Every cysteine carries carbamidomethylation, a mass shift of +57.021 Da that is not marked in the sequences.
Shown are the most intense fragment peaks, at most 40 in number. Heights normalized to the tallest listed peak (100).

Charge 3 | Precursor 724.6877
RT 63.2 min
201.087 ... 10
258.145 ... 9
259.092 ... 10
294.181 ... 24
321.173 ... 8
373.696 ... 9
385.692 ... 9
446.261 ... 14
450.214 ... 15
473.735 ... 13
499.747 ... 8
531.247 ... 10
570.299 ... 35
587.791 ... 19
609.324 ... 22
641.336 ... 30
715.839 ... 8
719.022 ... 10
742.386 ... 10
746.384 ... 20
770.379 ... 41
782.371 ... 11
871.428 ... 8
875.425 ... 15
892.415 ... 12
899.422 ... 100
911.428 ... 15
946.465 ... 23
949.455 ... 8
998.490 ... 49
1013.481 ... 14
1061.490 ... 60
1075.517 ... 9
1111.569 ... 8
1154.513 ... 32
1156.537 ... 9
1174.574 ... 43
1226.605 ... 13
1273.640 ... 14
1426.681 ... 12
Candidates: unidentified
Precursor neutral mass: 2171.041 Da

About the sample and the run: Taxonomy: Methylocystis hydrogenophila. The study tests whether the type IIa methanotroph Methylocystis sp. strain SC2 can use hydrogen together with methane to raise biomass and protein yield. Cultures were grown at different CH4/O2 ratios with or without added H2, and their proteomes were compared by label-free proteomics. Recorded for this sample: strain: SC2; material: cells. Digestion enzyme: trypsin. Mass spectrometer used: Q Exactive.